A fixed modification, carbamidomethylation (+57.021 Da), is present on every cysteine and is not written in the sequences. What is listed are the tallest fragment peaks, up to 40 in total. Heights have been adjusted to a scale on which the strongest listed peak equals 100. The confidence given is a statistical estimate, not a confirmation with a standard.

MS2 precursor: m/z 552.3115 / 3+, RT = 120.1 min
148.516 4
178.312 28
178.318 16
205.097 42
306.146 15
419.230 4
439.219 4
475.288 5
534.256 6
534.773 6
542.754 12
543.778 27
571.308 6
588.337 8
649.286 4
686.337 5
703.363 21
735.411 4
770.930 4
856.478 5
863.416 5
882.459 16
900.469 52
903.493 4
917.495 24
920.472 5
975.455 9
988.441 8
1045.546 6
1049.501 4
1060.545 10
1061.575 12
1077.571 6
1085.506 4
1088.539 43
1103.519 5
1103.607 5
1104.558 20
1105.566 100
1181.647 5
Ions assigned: 475.29 is c4, 735.41 is c12++, 770.93 is c13++, 903.49 is c7, 1181.65 is z10
Top candidate: SLKEWLENIPKNAL
Chance of being right: 90%
Error: +2.2 ppm
Bonds covered: 4 of 13
Source protein: SLIT and NTRK-like protein 1 (SLITRK1, Q96PX8)
Species: Homo sapiens
Order taken from the database: S1-E4, W5-E7, N8-N12

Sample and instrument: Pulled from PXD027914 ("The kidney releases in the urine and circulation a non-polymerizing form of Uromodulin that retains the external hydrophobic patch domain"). The biological material was derived from Homo sapiens. Experimental condition: method: Orbitrap Fusion Lumos, chymotrypsin digest, EThcD. Enzymatic digestion was performed using chymotrypsin. MS2 fragmentation method: EThcD.